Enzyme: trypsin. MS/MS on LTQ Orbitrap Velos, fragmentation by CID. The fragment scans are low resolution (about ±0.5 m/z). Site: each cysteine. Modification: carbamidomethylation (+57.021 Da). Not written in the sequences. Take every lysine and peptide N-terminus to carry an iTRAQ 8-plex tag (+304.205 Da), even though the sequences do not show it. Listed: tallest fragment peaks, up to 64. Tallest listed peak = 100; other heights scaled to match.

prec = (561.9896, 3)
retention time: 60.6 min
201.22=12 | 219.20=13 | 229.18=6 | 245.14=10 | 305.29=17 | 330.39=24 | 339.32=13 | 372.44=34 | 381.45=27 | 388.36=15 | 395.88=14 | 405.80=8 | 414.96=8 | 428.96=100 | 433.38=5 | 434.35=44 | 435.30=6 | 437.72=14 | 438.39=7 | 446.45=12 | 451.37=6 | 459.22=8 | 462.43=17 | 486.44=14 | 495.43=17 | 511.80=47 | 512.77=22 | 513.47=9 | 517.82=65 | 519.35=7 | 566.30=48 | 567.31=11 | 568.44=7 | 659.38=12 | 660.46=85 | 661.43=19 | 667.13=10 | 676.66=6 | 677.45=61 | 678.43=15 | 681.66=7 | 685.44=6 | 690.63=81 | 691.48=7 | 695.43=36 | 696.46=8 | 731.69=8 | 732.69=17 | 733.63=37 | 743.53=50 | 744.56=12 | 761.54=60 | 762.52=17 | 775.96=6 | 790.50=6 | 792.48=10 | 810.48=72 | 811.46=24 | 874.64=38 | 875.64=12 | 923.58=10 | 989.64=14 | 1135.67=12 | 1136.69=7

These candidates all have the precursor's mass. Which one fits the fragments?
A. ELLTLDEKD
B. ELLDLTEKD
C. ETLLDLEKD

Answer: A
b and y ions with a match: 13 for A, 7 for B and 8 for C.

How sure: almost certain, 99%
Peaks accounted for: 566.30 is y2 +KD; 695.43 is y3 +E; 810.48 is y4 +D; 405.80 is y4++; 923.58 is y5 +L; 462.43 is y5++; 434.35 is b1 +E; 660.46 is b3 +LL; 761.54 is b4 +T; 381.45 is b4++; 874.64 is b5 +L; 437.72 is b5++; 989.64 is b6 +D; 495.43 is b6++; 775.96 is b8++ +EK; 677.45 is y3-H2O; 792.48 is y4-H2O; 743.53 is b4-H2O; 372.44 is b4-H2O++; 428.96 is b5-H2O++; 486.44 is b6-H2O++; 519.35 is a2; 435.30 is b1 isotope; 567.31 is y2 isotope; 661.43 is b3 isotope; 696.46 is y3 isotope; 744.56 is b4-H2O isotope; 762.52 is b4 isotope; 811.46 is y4 isotope; 875.64 is b5 isotope